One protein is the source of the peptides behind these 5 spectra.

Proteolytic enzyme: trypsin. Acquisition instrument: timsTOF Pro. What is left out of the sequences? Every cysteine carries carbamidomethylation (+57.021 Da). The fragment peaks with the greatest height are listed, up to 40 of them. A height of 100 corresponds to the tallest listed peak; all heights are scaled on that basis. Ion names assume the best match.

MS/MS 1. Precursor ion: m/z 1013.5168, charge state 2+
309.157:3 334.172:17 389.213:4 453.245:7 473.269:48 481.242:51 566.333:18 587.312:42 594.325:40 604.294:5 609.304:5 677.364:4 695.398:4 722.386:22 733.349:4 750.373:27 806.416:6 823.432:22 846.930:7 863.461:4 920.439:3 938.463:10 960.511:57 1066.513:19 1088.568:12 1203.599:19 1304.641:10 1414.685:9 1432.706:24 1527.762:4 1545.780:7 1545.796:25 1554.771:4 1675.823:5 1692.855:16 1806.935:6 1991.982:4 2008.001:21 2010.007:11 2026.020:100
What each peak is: 473.27 y4; 587.31 y5; 750.37 y6; 863.46 y7; 960.51 y8; 1088.57 y9; 1203.60 y10; 1304.64 y11; 1432.71 y12; 1545.80 y13; 1692.86 y14; 846.93 y14²⁺; 334.17 b3; 481.24 b4; 594.33 b5; 722.39 b6; 823.43 b7; 938.46 b8; 1066.51 b9; 733.35 y6-NH3; 1414.69 y12-H2O; 1527.76 y13-H2O; 1675.82 y14-NH3; 806.42 b7-NH3; 920.44 b8-H2O; 453.25 a4; 566.33 a5; 2026.02 precursor
Putative peptide: GYIFIQTDQPIYNPTQK
Confidence: near certain, 99%
Runners-up: none

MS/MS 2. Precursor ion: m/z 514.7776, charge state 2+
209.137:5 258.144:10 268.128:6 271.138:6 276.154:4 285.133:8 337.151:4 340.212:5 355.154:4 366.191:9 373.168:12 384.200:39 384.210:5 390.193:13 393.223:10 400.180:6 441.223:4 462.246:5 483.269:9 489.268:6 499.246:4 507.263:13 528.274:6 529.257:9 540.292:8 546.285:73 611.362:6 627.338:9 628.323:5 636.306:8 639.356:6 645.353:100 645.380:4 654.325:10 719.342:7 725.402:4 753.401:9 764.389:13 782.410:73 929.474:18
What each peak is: 276.15 y2; 390.19 y3; 489.27 y4; 546.29 y5; 645.35 y6; 782.41 y7; 929.47 y8; 384.20 b3; 483.27 b4; 540.29 b5; 639.36 b6; 753.40 b7; 258.14 y2-H2O; 373.17 y3-NH3; 528.27 y5-H2O; 529.26 y5-NH3; 627.34 y6-H2O; 628.32 y6-NH3; 764.39 y7-H2O; 366.19 b3-H2O; 611.36 a6; 725.40 a7; 271.14 int(GVN); 285.13 int(FH); 393.22 int(HVGV); 400.18 int(GVNE); 441.22 int(FHVG)
Putative peptide: VFHVGVNEK
Confidence: near certain, 99%
Runners-up: none

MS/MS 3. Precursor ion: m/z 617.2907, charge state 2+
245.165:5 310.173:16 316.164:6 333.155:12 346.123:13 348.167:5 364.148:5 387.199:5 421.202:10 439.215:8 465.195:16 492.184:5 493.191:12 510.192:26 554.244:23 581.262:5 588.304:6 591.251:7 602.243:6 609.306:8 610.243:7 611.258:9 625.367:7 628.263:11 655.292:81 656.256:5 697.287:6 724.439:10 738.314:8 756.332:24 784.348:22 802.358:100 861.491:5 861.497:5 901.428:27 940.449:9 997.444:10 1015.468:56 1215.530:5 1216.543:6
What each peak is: 310.17 y2; 439.22 y3; 554.24 y4; 655.29 y5; 802.36 y6; 901.43 y7; 1015.47 y8; 333.16 b3; 421.20 y3-H2O; 784.35 y6-H2O; 346.12 int(TDE); 364.15 int(FTD); 493.19 int(FTDE)
Putative peptide: AFNVFTDEYK
Confidence: near certain, 99%
Runners-up: none

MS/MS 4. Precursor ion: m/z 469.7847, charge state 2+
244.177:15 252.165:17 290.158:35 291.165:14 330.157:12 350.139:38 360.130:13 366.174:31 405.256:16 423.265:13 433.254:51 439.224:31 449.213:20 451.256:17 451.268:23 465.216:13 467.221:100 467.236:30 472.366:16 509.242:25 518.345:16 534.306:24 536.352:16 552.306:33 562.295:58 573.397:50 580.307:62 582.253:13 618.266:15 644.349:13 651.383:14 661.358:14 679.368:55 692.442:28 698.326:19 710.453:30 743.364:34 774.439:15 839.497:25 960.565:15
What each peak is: 573.40 y5; 710.45 y6; 839.50 y7; 366.17 b3; 467.22 b4; 580.31 b5; 679.37 b6; 692.44 y6-H2O; 449.21 b4-H2O; 562.30 b5-H2O; 661.36 b6-H2O; 774.44 b7-H2O; 651.38 a6
Putative peptide: VEHTLVLK
Confidence: near certain, 99%
Runners-up: none

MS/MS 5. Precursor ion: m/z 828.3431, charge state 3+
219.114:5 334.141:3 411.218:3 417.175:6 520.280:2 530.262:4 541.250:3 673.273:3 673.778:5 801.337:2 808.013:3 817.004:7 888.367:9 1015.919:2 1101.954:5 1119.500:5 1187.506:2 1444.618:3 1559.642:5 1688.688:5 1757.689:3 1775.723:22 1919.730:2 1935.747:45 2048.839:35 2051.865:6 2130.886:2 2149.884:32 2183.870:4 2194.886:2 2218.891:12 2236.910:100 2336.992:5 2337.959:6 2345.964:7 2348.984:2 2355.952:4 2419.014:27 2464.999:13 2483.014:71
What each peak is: 541.25 y4; 673.27 y10²⁺; 1444.62 y11; 1559.64 y12; 1688.69 y13; 1775.72 y14; 888.37 y14²⁺; 1935.75 y15; 2048.84 y16; 2149.88 y17; 2236.91 y18; 334.14 b3; 1757.69 y14-H2O; 1015.92 y16-H2O²⁺; 2218.89 y18-H2O; 417.18 b4-H2O; 530.26 b5-H2O; 219.11 a2; 2483.01 precursor
Putative peptide: M[Oxidation]VSTLCSEDVCQCAERPCHK
Confidence: near certain, 99%
Runners-up: none

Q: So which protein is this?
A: Complement C4B (Chido/Rodgers blood group) (c4b, A0A8D0CMF4, Sander lucioperca).